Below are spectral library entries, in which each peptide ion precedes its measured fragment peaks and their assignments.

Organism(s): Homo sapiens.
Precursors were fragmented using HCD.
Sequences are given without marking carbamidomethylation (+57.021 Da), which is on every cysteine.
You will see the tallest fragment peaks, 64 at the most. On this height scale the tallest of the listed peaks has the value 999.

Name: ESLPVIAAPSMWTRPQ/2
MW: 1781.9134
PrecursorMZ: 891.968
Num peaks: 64
120.081 61
126.056 31
129.103 67
136.076 67
138.056 27
147.113 48
169.134 191 int(PV-CO)
175.120 60
197.129 253 int(PV)
199.072 62 b2-H2O
201.124 30 int(SL)
204.087 52
215.140 87
243.135 92
244.130 52 y2
268.166 32
282.218 27
284.010 44
310.177 58
310.213 217 int(LPV)
312.155 69 b3-H2O
330.167 33 b3
339.203 55
353.256 28
379.235 85
381.251 149 int(PVIA)
409.211 40 b4-H2O
423.261 29
424.298 42
452.289 124 int(PVIAA)
466.241 30
480.287 42
492.323 54
501.746 28 y8^2+
506.137 30
508.278 110 b5-H2O
526.293 45 b5
530.295 61
563.360 41
570.335 50
621.372 48
650.354 29
655.163 45
667.395 32
668.369 37
687.361 59 y5
727.385 32 y13^2+
758.394 41
759.368 30 int(PSMWTR)
768.436 92
769.448 157
770.436 31
845.418 35
897.529 47
905.433 43 y7
996.586 46
1002.486 999 y8
1073.524 402 y9
1124.651 64
1144.562 545 y10
1223.713 39
1257.649 241 y11
1356.708 42 y12
1453.772 106 y13
ID confidence: confident

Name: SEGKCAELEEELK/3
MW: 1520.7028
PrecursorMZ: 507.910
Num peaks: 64
110.072 280
115.087 65
120.081 598
126.055 89
127.087 63
129.102 999 y1-H2O
130.086 220 y1-NH3
131.118 58
133.043 71 imm(C(cam))
136.076 103
143.081 105
147.113 325 y1
152.056 36
154.050 102
155.081 84
157.097 70
166.086 62
168.090 158
169.097 61
171.077 127
175.120 121
185.091 37
186.124 115
187.144 194
189.087 375 a2
197.128 72
209.093 62
212.103 71
213.086 66
215.139 59
217.082 151 b2
218.150 67
226.118 114
226.155 54
231.113 80
241.082 64
243.134 35
249.123 103
255.122 56
259.112 142
260.197 118 y2
267.116 279
277.118 37
342.143 77
360.155 63
361.117 60 int(CAE)
371.231 56 y3-H2O
373.171 73
501.217 36 int(ELEE)
518.282 132 y4
533.251 61
545.765 35
546.238 80
575.773 89
614.358 89
629.314 103 y5-H2O
647.323 163 y5
653.328 113 y11^2+
710.360 60
760.405 147 y6
762.307 78 b7
775.404 91
960.478 96 y8
1120.528 114 y9
ID confidence: confident

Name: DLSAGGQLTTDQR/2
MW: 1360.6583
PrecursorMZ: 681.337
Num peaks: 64
101.071 56 imm(Q)
110.072 43
115.051 25 int(GG)
116.071 20
129.066 28 int(AG)
129.103 48
131.082 122 int(SA-CO)
132.077 21
136.076 25
141.103 24
147.113 25
157.134 18
158.093 30 y1-NH3
159.077 85 int(SA)
171.077 43
175.120 145 y1
183.113 60
186.088 49 int(GQ)
197.129 18 int(LT-H2O)
198.088 20 int(SAG-H2O)
201.124 999 a2
203.115 27
211.109 22 b2-H2O
215.140 21 int(LT)
216.099 47 int(SAG)
229.119 331 b2
242.115 38
243.110 83 int(GGQ)
244.094 26 int(DQ)
254.151 30
268.141 21
269.125 23
273.120 20 int(SAGG)
280.130 34
282.146 43
285.168 28 y2-H2O
286.152 77 y2-NH3
290.147 26
298.141 325 b3-H2O
303.179 827 y2
311.173 22
314.147 32 int(AGGQ)
316.152 113 b3
331.126 23
341.183 27
366.142 22
369.178 56 b4-H2O
383.169 19
384.153 26
401.180 48 y3-NH3
418.206 52 y3
444.280 38
502.227 20 y4-NH3
519.255 111 y4
603.274 18 y5-NH3
620.303 292 y5
733.388 236 y6
844.422 37 y7-NH3
861.449 56 y7
918.470 137 y8
958.466 31 y9-NH3
975.491 359 y9
1046.527 116 y10
1133.560 129 y11
ID confidence: confident

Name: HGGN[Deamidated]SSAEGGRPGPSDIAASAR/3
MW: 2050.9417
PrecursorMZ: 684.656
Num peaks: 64
110.072 662 imm(H)
110.078 38
138.067 57
175.120 70 y1
195.089 336 b2
221.085 44
225.043 49
234.099 37 b3-H2O
239.096 148
274.013 54
284.010 257
284.127 52
297.029 47
299.064 63
305.993 40
315.041 151
353.156 45
355.071 329
359.028 400
367.138 74 b4
429.091 498
454.980 80
471.295 49
471.990 212
479.969 54
496.992 160
506.217 64 b11^2+
507.973 268
509.992 89
522.980 64
536.993 46
539.323 47
541.284 57
541.784 87
542.011 54
584.268 66
588.347 194 y6
592.777 358
642.928 56
656.349 178 y14^2+
678.651 386 precursor-H2O^3+
678.987 524 precursor-NH3^3+
679.639 77
680.309 41
703.368 50
721.372 62
732.812 79 b16^2+
733.303 51
741.284 54 b8
756.385 151 y16^2+
799.900 88 y17^2+
814.394 75
843.421 360 y18^2+
900.935 61 y19^2+
901.431 171
907.965 63
929.444 500 y20^2+
957.952 741 y21^2+
958.451 999 y21^2+ iso1
1016.467 65
1041.542 54 y11
1262.824 48
1417.661 51
1943.089 56
ID confidence: confident

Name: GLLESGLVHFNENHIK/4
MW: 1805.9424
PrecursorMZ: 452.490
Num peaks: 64
110.072 270 imm(H)
120.082 254 imm(F)
126.056 50
129.103 141 y1-H2O
130.087 58 y1-NH3
136.076 106
143.119 999 a2
147.114 101 y1
171.077 52
171.113 258 b2
175.119 86
197.129 81
199.072 48
199.182 58
215.140 477 int(LE-CO)
237.135 58 int(VH)
243.135 168 int(LE)
244.167 47
258.145 138 int(SGL)
260.197 96 y2
285.136 53 int(HF)
341.182 81
369.179 46
390.164 49
402.247 382
411.175 58
436.568 78 y11^3+
439.700 48
494.275 58 y4-NH3
502.589 108
511.242 47 y8-NH3^2+
515.332 233
519.762 329 y8^2+
524.268 89
525.256 66
554.274 68
560.784 56 y9-NH3^2+
568.266 106
569.295 218 y9^2+
586.327 61
624.807 52
625.318 95
625.839 87 y10^2+
642.264 74
654.346 185 y11^2+
685.436 60
688.865 51 y12-H2O^2+
689.347 97 y12-NH3^2+
697.864 383 y12^2+
727.414 322
744.875 67
753.381 105 y13-H2O^2+
753.885 112 y13-H2O^2+ iso1
754.385 194 y6
755.379 69
762.397 89
762.889 107
779.324 53
812.502 80
840.492 156
884.445 63
901.455 239 y7
998.472 64
1038.512 203 y8
ID confidence: fairly confident